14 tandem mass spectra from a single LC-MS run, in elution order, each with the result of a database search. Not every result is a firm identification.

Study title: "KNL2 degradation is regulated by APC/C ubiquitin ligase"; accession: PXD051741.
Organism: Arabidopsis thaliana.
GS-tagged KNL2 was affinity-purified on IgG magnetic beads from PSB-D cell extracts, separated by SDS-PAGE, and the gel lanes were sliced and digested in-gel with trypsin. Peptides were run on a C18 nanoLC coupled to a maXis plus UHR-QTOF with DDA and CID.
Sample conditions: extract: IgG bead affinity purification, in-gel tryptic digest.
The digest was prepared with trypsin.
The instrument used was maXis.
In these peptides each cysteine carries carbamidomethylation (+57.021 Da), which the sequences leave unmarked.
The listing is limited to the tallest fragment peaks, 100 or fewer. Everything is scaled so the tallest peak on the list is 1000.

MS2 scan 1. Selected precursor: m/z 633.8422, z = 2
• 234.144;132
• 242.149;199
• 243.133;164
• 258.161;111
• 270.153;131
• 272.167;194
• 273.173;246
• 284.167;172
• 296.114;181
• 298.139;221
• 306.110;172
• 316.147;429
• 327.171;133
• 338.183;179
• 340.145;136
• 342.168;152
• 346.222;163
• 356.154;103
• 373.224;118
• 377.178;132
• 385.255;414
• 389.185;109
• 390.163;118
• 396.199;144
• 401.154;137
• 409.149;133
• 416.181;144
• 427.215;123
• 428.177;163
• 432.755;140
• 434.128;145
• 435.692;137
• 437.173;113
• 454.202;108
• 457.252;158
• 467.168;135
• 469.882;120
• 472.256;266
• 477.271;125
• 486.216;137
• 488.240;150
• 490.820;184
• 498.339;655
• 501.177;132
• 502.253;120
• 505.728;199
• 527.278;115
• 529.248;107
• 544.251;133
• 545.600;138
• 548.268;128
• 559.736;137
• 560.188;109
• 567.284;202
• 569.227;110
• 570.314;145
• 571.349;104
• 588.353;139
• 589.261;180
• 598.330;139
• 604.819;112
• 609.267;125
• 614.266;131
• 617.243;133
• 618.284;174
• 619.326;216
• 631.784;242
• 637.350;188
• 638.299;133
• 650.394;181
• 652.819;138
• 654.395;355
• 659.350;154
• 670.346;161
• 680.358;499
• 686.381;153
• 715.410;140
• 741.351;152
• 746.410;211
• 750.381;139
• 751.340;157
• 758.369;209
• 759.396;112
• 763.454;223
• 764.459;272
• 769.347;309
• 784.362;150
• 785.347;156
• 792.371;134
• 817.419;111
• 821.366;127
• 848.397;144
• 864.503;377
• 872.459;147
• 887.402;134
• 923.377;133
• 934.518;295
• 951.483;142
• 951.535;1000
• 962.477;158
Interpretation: SDLSTQHILPR
P(correct): 0.99
Matched peaks: y(2) (272.17) | y(3) (385.26) | y(4) (498.34) | y(6) (763.45) | y(7) (864.50) | y(7)²⁺ (432.76) | y(8) (951.54) | b(3) (316.15) | b(7) (769.35) | y(8)-NH3 (934.52) | b(3)-H2O (298.14) | b(5)-H2O (486.22) | b(7)-H2O (751.34) | a(7) (741.35) | STQH internal (454.20)

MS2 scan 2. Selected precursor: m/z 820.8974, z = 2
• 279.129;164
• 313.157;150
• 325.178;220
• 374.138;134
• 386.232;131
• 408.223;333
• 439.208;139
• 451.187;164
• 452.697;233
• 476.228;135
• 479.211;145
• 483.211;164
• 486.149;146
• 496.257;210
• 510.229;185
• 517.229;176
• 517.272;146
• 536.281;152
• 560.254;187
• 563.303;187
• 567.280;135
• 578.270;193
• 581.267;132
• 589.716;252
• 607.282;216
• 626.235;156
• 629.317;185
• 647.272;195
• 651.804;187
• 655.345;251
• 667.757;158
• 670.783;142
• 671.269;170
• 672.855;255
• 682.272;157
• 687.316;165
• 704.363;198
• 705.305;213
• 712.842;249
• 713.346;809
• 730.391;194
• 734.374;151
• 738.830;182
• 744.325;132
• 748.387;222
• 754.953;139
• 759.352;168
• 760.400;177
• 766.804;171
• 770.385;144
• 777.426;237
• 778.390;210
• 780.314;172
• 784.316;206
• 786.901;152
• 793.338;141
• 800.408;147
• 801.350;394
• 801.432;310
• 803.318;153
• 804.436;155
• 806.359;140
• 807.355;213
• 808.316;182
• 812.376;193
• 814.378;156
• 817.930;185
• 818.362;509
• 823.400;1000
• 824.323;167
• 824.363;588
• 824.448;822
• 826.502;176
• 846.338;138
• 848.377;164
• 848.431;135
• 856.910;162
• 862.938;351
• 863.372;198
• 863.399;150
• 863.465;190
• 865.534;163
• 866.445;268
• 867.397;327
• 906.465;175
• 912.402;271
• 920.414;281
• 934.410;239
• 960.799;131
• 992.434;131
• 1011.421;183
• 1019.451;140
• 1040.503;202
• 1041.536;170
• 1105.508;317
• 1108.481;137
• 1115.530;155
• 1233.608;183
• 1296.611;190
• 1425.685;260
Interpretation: SKENFEEQIGAFNK
P(correct): 0.90
Matched peaks: y(3) (408.22) | y(5) (536.28) | y(7) (777.43) | y(8) (906.47) | y(11) (1296.61) | y(12) (1425.69) | y(12)²⁺ (713.35) | b(8) (992.43) | b(9) (1105.51) | y(7)-NH3 (760.40) | b(13)-H2O²⁺ (738.83) | precursor-NH3²⁺ (812.38)

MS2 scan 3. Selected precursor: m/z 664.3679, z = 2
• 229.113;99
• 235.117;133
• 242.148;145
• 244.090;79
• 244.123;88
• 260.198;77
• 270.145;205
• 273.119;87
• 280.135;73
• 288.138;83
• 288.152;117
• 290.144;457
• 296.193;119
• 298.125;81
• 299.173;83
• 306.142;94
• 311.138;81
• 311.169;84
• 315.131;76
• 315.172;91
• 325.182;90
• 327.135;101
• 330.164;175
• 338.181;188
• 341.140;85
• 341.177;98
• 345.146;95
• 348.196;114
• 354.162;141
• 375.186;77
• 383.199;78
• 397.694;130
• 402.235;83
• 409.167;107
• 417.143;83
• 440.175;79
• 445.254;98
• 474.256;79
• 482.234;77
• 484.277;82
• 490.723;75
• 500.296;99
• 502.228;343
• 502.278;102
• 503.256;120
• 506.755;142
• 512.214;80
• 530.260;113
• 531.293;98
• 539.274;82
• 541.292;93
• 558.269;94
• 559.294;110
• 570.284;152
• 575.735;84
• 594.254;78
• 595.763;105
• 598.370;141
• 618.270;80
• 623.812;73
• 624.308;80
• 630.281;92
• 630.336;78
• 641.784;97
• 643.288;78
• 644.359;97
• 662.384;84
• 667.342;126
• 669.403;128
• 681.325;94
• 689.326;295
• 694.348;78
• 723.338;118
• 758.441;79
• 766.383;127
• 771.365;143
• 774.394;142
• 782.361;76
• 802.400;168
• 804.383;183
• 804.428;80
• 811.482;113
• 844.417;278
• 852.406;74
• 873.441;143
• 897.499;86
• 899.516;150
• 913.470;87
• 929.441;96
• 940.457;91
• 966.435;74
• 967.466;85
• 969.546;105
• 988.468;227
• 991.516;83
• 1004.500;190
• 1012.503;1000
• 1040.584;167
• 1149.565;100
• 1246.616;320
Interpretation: STVAASAAAVINPR
P(correct): 0.90
Matched peaks: y(5) (598.37) | y(6) (669.40) | y(8) (811.48) | y(10) (969.55) | y(11) (1040.58) | b(3) (288.15) | b(3)-H2O (270.15) | b(4)-H2O (341.18) | b(7)-H2O (570.28)

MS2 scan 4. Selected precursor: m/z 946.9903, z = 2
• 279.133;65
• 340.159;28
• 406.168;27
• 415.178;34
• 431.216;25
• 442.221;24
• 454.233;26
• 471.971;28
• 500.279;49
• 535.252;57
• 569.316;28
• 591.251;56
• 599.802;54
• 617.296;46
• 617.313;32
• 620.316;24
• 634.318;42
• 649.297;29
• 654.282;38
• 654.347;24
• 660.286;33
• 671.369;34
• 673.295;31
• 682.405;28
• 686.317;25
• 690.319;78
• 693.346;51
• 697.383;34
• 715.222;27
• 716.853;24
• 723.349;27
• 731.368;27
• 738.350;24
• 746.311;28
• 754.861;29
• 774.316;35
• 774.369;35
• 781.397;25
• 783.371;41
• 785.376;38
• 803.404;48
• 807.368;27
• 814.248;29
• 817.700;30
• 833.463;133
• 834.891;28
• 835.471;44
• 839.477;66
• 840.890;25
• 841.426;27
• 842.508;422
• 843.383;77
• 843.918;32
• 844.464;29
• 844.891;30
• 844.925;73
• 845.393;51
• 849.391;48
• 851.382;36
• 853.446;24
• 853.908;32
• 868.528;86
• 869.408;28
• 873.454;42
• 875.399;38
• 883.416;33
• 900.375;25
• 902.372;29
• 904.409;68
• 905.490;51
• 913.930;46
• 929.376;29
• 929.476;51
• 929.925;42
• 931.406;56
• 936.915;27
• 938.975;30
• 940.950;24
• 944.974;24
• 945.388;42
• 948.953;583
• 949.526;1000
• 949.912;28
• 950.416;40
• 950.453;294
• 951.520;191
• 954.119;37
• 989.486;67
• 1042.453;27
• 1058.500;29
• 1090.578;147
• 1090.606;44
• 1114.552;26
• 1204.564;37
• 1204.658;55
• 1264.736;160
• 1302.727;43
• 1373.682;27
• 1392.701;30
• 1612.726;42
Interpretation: FSGNNAVIWAPVHPQQK
P(correct): 0.90
Matched peaks: y(4) (500.28) | y(7) (833.46) | y(9) (1090.58) | y(11) (1302.73) | y(16)²⁺ (873.45) | b(4) (406.17) | b(6) (591.25) | b(7) (690.32) | b(8) (803.40) | b(9) (989.49) | y(5)-NH3 (620.32) | b(7)-NH3 (673.30)

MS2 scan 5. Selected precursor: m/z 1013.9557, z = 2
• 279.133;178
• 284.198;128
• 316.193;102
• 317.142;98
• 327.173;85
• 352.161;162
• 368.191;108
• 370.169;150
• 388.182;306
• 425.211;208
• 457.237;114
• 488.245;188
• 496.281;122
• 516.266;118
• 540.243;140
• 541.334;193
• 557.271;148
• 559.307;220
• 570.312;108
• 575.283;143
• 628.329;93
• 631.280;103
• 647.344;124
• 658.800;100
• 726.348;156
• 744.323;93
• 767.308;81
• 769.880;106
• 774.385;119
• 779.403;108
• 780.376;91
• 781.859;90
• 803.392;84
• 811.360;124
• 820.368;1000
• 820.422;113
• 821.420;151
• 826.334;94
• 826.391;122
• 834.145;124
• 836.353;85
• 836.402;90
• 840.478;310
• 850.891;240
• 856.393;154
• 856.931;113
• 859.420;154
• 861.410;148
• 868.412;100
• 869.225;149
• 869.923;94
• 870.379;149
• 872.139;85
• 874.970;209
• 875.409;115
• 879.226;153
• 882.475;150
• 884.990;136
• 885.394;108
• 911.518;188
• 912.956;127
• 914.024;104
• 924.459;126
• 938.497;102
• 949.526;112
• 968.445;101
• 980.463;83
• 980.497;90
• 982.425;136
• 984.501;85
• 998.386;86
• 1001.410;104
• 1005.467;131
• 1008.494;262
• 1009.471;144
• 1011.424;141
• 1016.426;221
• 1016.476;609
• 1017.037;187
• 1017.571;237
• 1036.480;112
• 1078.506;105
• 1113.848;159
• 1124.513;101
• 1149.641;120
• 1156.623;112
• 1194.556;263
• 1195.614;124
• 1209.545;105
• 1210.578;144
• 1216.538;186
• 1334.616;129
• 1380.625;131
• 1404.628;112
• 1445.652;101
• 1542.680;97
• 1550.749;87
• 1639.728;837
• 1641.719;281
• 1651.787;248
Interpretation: ASSAAPYYLDDFSVDSYR
P(correct): 0.90
Matched peaks: y(3) (425.21) | y(4) (540.24) | y(6) (726.35) | y(10) (1216.54) | y(12) (1542.68) | y(13) (1639.73) | y(13)²⁺ (820.37) | b(4) (317.14) | b(5) (388.18) | b(8) (811.36) | b(9) (924.46) | y(7)-NH3 (856.39) | b(5)-H2O (370.17)

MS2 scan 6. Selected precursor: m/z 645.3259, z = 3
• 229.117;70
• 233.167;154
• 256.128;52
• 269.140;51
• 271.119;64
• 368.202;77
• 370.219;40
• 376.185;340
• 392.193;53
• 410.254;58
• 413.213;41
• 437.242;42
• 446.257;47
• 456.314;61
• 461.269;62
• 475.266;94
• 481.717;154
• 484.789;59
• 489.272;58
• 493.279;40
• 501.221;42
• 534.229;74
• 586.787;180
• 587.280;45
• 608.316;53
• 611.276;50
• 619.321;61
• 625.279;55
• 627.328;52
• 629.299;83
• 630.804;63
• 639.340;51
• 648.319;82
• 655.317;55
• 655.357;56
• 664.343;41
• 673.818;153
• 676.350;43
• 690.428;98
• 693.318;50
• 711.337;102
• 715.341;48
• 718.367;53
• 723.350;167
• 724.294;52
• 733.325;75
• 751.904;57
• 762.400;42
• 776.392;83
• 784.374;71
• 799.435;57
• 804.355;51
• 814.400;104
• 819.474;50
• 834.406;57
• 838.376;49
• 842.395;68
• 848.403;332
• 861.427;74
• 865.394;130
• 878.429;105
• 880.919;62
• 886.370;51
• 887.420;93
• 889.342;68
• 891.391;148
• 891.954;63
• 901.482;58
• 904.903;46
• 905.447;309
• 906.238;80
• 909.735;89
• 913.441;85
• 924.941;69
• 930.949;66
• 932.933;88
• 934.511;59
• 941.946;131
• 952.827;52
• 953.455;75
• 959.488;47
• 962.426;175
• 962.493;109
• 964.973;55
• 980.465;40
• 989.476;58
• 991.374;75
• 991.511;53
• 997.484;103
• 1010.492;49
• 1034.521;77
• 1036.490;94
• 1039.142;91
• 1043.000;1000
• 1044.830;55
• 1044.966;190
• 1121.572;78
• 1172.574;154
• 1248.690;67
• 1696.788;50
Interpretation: LFDIVSSPLASFHESER
P(correct): 0.90
Matched peaks: y(6) (804.36) | y(7) (891.39) | y(8) (962.43) | y(8)²⁺ (481.72) | y(10) (1172.57) | y(10)²⁺ (586.79) | y(12)²⁺ (673.82) | y(13)²⁺ (723.35) | b(3) (376.19) | b(4) (489.27) | b(7) (762.40) | a(2) (233.17)

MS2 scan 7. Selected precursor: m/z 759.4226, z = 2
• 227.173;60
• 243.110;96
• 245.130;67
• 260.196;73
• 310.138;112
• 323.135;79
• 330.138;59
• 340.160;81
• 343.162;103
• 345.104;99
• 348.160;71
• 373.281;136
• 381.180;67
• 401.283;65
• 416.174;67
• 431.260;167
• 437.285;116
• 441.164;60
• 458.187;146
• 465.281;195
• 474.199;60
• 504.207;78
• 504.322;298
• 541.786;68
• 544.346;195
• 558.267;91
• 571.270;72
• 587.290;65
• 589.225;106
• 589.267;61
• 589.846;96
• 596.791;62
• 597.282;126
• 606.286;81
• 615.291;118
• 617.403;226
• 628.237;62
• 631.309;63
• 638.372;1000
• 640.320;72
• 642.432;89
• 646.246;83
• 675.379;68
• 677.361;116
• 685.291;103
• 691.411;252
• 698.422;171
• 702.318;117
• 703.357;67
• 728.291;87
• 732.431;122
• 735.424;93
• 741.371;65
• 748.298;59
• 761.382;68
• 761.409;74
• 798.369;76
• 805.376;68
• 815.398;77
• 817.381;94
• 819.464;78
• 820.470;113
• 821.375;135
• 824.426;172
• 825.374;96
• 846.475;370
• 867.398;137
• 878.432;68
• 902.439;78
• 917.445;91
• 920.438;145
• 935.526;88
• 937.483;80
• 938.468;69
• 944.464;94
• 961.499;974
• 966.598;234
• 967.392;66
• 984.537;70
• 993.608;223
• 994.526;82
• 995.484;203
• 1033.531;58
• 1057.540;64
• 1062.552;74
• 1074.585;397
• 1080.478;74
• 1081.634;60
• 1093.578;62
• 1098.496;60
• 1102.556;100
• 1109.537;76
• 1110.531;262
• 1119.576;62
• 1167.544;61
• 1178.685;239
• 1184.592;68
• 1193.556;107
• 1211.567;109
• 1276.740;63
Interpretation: AGNPPDPNLLQLLR
P(correct): 0.90
Matched peaks: y(3) (401.28) | y(5) (642.43) | y(8) (966.60) | y(9) (1081.63) | y(10) (1178.69) | y(10)²⁺ (589.85) | y(11)²⁺ (638.37) | b(3) (243.11) | b(4) (340.16) | b(4)-NH3 (323.14)

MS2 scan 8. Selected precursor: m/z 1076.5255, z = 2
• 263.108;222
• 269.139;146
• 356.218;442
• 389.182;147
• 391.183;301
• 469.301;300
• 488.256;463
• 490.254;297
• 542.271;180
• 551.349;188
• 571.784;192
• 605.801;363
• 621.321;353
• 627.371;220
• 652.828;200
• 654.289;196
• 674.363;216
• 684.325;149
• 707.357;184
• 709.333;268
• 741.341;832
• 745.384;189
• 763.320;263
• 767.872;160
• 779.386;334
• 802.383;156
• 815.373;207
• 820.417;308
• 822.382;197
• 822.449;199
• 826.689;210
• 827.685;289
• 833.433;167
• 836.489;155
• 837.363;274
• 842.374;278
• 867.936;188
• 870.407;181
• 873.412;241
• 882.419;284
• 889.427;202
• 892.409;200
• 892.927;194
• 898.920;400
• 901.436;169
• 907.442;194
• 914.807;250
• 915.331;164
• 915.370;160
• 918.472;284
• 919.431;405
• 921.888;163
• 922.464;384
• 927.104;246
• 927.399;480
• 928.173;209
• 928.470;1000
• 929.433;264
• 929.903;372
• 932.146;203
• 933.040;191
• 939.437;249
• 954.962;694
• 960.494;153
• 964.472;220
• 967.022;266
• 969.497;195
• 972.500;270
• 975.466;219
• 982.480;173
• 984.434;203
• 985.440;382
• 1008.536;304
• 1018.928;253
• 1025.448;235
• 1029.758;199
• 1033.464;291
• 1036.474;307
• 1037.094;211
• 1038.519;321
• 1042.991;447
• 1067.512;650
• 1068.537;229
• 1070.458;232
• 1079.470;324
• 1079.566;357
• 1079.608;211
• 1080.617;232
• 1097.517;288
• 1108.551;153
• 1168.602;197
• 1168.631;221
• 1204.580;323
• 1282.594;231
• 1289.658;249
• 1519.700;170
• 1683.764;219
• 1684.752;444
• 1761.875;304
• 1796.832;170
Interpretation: EIILGTQDGQLFEM[Oxidation]AVDEK
P(correct): 0.99
Matched peaks: y(3) (391.18) | y(4) (490.25) | y(7) (837.36) | y(8) (984.43) | y(9) (1097.52) | y(11) (1282.59) | y(15) (1683.76) | y(15)²⁺ (842.37) | y(16) (1796.83) | y(16)²⁺ (898.92) | b(3) (356.22) | b(4) (469.30) | b(6) (627.37) | b(11) (1168.63) | b(16) (1761.88) | b(10)-NH3 (1038.52) | precursor-H2O²⁺ (1067.51)

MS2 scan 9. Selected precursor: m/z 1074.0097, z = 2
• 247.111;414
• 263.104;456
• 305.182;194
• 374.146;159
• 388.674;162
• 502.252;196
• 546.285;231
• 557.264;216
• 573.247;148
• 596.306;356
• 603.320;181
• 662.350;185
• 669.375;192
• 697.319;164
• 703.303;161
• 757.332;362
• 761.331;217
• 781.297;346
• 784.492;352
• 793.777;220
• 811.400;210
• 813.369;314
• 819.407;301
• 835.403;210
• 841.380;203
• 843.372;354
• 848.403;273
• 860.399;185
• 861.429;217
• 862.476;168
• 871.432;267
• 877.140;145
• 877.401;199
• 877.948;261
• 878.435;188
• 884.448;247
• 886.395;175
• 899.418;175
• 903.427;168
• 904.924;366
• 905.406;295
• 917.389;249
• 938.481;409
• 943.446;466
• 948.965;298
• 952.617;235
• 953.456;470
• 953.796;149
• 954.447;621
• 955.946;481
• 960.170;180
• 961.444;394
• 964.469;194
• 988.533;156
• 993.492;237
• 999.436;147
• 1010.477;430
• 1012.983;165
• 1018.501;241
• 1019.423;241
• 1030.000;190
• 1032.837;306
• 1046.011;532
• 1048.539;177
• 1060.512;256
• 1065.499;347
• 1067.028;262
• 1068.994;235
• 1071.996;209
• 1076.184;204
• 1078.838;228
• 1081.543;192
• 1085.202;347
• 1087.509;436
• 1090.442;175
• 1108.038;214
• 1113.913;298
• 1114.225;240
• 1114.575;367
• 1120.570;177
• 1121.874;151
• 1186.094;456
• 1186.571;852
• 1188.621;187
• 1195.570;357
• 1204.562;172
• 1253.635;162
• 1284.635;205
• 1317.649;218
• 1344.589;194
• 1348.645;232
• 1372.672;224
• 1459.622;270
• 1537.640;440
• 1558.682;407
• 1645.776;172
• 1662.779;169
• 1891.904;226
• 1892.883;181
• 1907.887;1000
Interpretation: SSVLDGSESVVGSFEQAYTGK
P(correct): 0.90
Matched peaks: y(3) (305.18) | y(8) (943.45) | y(10) (1087.51) | y(11) (1186.57) | y(13) (1372.67) | y(16) (1645.78) | b(5) (502.25) | b(10) (961.44) | b(11) (1060.51) | b(13) (1204.56) | b(8)-H2O (757.33) | b(17)-NH3 (1662.78) | precursor-NH3²⁺ (1065.50)

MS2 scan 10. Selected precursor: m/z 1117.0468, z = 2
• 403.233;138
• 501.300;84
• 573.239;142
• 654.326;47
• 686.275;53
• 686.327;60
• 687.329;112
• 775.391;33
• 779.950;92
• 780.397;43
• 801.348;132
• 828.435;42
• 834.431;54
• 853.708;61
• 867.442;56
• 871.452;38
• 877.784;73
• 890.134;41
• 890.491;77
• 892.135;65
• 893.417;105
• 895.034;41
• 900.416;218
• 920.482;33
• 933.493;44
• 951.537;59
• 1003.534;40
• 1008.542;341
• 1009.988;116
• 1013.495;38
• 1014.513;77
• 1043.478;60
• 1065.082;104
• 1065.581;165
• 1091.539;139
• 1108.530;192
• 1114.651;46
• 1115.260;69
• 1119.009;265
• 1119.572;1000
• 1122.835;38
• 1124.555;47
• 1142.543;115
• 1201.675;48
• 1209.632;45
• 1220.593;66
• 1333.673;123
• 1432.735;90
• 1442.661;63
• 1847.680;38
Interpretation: MLDNMVVPLENGDVDVTMLK
P(correct): 0.60
Matched peaks: y(8) (920.48) | y(10) (1091.54) | y(11) (1220.59) | y(12) (1333.67) | b(8) (900.42) | b(10) (1142.54) | y(16)-H2O²⁺ (871.45) | b(10)-H2O (1124.56) | precursor-NH3²⁺ (1108.53)

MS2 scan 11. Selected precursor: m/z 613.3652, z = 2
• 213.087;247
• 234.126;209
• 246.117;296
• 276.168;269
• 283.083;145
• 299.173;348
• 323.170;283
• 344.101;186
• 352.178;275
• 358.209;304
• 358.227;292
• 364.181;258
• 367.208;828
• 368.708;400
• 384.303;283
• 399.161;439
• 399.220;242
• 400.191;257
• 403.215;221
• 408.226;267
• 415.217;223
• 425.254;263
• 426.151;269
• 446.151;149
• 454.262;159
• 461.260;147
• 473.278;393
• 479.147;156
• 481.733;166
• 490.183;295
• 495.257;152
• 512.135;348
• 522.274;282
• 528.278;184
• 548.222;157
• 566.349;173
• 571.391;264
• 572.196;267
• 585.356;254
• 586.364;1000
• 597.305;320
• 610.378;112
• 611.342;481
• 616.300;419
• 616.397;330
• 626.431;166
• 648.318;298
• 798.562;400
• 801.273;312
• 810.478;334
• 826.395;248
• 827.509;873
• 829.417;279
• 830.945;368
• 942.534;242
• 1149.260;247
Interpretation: GLLDQLLLNAR
P(correct): 0.90
Matched peaks: y(4) (473.28) | y(5) (586.36) | y(7) (827.51) | y(8) (942.53) | b(4) (399.22) | y(7)-NH3 (810.48)

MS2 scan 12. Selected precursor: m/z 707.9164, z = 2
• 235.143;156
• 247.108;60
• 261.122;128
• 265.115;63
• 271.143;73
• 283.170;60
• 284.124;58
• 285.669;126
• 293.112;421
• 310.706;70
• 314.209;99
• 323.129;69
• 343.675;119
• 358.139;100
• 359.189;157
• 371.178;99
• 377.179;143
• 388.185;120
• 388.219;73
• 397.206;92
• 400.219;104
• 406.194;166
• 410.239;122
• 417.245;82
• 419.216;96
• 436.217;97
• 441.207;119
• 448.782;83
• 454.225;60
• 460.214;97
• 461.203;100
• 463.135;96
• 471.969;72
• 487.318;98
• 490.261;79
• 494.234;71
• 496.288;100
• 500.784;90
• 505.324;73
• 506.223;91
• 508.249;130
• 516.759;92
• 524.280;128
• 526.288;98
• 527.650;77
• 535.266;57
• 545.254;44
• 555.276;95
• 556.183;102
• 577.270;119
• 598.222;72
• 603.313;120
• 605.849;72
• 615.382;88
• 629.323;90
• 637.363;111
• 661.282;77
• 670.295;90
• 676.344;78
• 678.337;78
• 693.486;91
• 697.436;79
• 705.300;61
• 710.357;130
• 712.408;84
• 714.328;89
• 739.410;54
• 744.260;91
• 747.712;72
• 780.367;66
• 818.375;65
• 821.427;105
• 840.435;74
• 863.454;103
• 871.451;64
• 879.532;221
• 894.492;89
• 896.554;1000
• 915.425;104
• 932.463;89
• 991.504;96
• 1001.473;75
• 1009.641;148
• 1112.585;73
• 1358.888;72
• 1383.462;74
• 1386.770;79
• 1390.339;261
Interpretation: EYLLPAIQNLLK
P(correct): 0.90
Matched peaks: y(4) (487.32) | y(5) (615.38) | y(8) (896.55) | y(8)²⁺ (448.78) | y(9) (1009.64) | y(9)²⁺ (505.32) | b(2) (293.11) | b(3) (406.19) | y(8)-NH3 (879.53) | b(3)-H2O (388.19) | a(2) (265.12) | PAIQ internal (410.24) | PAIQN internal (524.28) | PAIQNL internal (637.36)

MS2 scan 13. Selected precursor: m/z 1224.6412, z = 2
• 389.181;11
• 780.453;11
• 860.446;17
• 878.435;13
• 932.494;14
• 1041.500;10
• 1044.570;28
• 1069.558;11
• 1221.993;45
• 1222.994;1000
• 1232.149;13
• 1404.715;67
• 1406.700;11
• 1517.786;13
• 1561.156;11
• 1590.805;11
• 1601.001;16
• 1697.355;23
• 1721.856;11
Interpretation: AILQEAYAAIPNSEEIWLAAFK
P(correct): 0.60
Matched peaks: y(12) (1404.72) | y(13) (1517.79) | b(8) (860.45) | b(10) (1044.57)

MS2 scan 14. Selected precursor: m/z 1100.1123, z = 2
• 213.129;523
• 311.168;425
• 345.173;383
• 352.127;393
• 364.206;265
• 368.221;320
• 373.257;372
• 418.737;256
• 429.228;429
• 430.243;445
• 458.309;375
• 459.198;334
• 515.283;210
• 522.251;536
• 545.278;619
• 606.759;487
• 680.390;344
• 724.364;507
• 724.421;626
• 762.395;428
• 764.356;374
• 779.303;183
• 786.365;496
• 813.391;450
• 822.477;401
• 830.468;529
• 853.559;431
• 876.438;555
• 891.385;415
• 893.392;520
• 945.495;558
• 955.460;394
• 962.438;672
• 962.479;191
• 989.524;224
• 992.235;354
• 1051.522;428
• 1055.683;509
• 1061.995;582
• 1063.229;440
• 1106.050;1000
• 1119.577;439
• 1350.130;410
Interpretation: DSLILSIVQQLIEDSATVVR
P(correct): 0.60
Matched peaks: y(3) (373.26) | y(8) (876.44) | y(9) (989.52) | b(4) (429.23) | b(7)-H2O (724.42)